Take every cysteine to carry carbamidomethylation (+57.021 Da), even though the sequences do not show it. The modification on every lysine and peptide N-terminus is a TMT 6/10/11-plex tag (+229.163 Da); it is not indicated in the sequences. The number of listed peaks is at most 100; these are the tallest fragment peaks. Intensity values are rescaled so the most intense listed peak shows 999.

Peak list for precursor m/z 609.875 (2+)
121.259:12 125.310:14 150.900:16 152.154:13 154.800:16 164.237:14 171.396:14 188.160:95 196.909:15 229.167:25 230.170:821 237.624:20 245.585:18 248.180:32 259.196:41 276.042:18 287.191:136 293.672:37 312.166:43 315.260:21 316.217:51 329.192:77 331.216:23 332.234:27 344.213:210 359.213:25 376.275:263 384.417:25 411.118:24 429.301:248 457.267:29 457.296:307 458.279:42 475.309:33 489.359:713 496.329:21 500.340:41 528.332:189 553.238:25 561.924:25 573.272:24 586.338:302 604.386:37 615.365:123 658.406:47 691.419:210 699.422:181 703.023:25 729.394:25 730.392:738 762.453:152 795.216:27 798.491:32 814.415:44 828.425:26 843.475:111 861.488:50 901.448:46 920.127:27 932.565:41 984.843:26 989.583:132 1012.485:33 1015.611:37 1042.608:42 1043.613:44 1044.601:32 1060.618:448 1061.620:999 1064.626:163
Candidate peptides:
1. GGLASDLK: high, 99%
Source protein: Villin-like protein (VILL, O15195)
Protein positions: 118-125
Organism: Homo sapiens
Interpreted peaks:
- y1, 376.275
- y2, 489.359
- y3, 604.386
- y4, 691.419
- y5, 762.453
- y7, 932.565
- b1, 287.191
- b2, 344.213
- b3, 457.296
- b4, 528.332
- b5, 615.365
- b6, 730.392
- b7, 843.475
- a1, 259.196
- a2, 316.217
- a3, 429.301
- a4, 500.340
- tag ion, 230.170

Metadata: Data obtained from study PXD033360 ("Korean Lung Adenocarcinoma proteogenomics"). This one is from Homo sapiens. Experimental condition: material: lung tissue; clinical group: never-smoker lung adenocarcinoma without EGFR or ALK alteration; extract: tryptic peptides, high-pH reversed-phase fraction, global proteome; fraction: 23. The digest was prepared with trypsin. Which instrument and fragmentation? Q Exactive and HCD.